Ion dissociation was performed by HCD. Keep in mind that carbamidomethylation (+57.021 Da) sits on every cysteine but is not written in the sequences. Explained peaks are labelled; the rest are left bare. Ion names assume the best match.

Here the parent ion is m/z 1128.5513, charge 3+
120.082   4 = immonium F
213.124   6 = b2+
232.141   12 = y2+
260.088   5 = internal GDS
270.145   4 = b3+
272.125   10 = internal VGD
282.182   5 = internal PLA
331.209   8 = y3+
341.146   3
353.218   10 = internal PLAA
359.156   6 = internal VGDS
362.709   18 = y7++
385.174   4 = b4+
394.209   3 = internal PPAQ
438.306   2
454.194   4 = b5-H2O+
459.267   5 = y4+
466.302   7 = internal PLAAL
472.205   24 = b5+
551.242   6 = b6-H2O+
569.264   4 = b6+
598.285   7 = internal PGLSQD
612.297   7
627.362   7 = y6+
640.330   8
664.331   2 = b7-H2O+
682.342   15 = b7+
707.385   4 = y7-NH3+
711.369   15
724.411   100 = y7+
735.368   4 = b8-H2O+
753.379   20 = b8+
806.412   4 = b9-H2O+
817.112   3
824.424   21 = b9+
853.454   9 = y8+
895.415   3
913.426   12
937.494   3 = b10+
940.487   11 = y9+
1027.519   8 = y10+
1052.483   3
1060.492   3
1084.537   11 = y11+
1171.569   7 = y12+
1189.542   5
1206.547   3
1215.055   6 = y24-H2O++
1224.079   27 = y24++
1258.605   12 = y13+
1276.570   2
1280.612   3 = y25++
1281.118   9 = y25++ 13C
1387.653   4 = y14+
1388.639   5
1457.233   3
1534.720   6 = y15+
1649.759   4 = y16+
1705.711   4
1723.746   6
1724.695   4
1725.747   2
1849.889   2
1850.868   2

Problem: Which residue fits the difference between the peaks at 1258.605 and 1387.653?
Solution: Difference 129.048, in line with glutamate (E) (residue mass 129.043).

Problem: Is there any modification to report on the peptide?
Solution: Yes, the peptide is modified: acetylation on the N-terminus.

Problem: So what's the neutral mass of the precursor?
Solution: The neutral mass is 3382.632 Da, from (m/z − 1.00728) × 3.

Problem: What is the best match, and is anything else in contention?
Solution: [Acetyl]-AVGDSPLAALPGLSQDSLDFESSGSSEPPAQVGR - 99%

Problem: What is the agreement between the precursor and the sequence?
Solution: The calculated value is m/z 1128.5461, and the resulting error is +4.6 ppm.

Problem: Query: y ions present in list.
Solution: y2, y3, y4, y6, y7, y8, y9, y10, y11, y12, y13, y14, y15, y16, y24 and y25.

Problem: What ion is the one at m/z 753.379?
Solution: m/z 753.379 = b8+; the first 8 residues (AVGDSPLA), charge 1+.

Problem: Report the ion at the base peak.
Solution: The signal at m/z 724.411 corresponds to y7+, namely the last 7 residues (PPAQVGR), charge 1+.